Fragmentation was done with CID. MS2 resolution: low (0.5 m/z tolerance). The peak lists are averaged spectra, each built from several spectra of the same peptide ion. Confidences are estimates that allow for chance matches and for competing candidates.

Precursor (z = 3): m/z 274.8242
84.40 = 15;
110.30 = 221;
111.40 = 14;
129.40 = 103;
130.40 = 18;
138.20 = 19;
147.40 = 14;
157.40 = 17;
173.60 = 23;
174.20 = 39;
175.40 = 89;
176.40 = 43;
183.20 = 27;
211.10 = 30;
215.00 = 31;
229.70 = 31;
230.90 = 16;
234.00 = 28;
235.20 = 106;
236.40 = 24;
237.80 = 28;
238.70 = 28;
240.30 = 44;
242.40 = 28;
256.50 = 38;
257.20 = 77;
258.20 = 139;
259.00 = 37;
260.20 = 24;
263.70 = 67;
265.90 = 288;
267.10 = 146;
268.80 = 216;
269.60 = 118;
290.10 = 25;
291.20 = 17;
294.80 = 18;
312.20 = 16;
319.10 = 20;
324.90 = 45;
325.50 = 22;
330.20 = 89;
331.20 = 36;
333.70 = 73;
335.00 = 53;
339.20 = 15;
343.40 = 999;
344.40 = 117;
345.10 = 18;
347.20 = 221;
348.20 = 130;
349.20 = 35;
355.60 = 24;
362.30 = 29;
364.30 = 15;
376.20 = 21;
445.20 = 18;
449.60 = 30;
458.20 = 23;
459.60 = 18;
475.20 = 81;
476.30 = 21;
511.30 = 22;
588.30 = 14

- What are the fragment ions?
  290.10 (y2 +DR); 347.20 (y3 +G); 475.20 (y4 +K); 343.40 (y6++ +PL); 235.20 (b2 +HP); 324.90 (b6++); 258.20 (b5-H2O++); 330.20 (b3-H2O or y3-NH3); 268.80 (precursor-H2O+++)

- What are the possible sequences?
  HPLKGDR
Certainty: very strong
Also possible: none

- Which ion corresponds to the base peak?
  The ion at m/z 343.40 is y6++, corresponding to the last 6 residues (PLKGDR), charge 2+.

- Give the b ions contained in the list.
  b2 and b6.

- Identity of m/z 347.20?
  m/z 347.20 corresponds to y3, i.e. the last 3 residues (GDR), charge 1+.

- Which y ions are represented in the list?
  y2, y3, y4 and y6.